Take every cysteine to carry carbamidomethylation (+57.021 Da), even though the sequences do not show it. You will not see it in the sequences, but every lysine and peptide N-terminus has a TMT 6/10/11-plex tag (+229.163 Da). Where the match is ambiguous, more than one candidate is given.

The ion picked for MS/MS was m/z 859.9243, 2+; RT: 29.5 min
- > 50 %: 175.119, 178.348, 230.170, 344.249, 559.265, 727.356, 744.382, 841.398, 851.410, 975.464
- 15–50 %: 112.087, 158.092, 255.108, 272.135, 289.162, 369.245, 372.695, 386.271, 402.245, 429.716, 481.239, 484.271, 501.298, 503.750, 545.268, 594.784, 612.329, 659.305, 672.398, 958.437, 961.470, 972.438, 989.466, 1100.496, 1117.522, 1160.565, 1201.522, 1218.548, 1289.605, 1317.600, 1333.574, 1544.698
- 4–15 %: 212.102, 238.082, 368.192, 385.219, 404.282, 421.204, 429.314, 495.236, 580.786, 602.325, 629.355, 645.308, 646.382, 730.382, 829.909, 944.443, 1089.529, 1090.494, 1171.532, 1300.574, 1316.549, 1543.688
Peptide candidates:
* RDQDNMQAELNR, near certain, 99%
Chemical formula: C65[13C]4H116N23[15N]O25S | Calculated monoisotopic mass: 1717.8369 Da | Precursor mass error: -1.6 ppm | Matched intensity: 73% | Backbone bonds with an ion: 10 of 11
Fragment ions: 175.119 -> y1 | 975.464 -> y8 | 744.382 -> b4 | 559.265 -> b7++ | 851.410 -> precursor-NH3++ | 727.356 -> b4-NH3 | 230.170 -> intact tag | 841.398 -> b5-NH3 | 402.245 -> y3 | 272.135 -> y2-NH3 | 659.305 -> b9++ | 484.271 -> b2-NH3 | 1218.548 -> y10 | 1289.605 -> a9 | 594.784 -> b8++ | 386.271 -> b1 | 501.298 -> b2 | 1333.574 -> y11 | 958.437 -> y8-NH3 | 972.438 -> b6-NH3 | 1317.600 -> b9 | 1100.496 -> b7-NH3 | 961.470 -> a6 | 158.092 -> y1-NH3 | 989.466 -> b6 | 1117.522 -> b7 | 1201.522 -> y10-NH3 | 612.329 -> b3-NH3 | 112.087 -> imm(R-NH3) | 289.162 -> y2 | 602.325 -> y5 | 629.355 -> b3 | 495.236 -> b6++ | 385.219 -> y3-NH3 | 1300.574 -> b9-NH3 | 1089.529 -> a7 | 1171.532 -> b8-NH3 | 1316.549 -> y11-NH3 | 1090.494 -> y9 | 730.382 -> y6

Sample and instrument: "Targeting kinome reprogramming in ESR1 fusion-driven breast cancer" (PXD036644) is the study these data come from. The study's record names Homo sapiens and Mus musculus. Recorded for this sample: material: patient-derived xenograft tumor; clinical group: ER-positive breast cancer; fraction: 05. The protease here was trypsin. Instrument used: LTQ Orbitrap. Fragmentation used: HCD.